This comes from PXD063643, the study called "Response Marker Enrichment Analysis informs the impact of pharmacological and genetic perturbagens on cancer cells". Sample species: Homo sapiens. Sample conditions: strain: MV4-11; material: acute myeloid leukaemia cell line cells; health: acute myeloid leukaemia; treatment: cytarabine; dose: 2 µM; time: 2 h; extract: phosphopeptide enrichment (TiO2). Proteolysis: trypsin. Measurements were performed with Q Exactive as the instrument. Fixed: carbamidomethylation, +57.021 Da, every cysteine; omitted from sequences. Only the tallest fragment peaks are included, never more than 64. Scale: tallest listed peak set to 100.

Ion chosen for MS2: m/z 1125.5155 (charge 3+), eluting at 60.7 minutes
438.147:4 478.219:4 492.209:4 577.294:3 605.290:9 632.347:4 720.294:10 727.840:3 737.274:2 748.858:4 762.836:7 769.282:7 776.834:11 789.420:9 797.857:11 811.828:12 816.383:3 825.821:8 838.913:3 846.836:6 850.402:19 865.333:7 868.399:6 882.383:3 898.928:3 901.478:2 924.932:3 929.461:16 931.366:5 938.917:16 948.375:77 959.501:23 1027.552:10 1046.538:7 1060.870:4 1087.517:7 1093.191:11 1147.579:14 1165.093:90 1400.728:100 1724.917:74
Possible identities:
1) RNS[+79.9663]PMAQT[+79.9663]PPCHLPNIPGVTSPGTLIEDSK, strong
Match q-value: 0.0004 | Source protein: Eukaryotic translation initiation factor 4E-binding protein 2 (EIF4EBP2, Q13542) | Neutral mass: 3373.525 Da | Order not fixed by the main ion series: R1-S3, P4-A6, P9-H12, P14-N15, P17-V19, P22-I26, E27-K30
Annotation: 438.147 = b3, 478.219 = y4, 605.290 = int. PPCHL, 720.294 = b12-H3PO4^2, 737.274 = b6, 769.282 = b12^2, 776.834 = b13-H3PO4^2, 825.821 = b13^2, 865.333 = b7, 882.383 = b15-H3PO4^2, 931.366 = b15^2, 938.917 = b16-H3PO4^2, 948.375 = b8-H3PO4, 959.501 = y9, 1046.538 = y10, 1147.579 = y11, 1165.093 = y22^2, 1400.728 = y14, 1724.917 = y17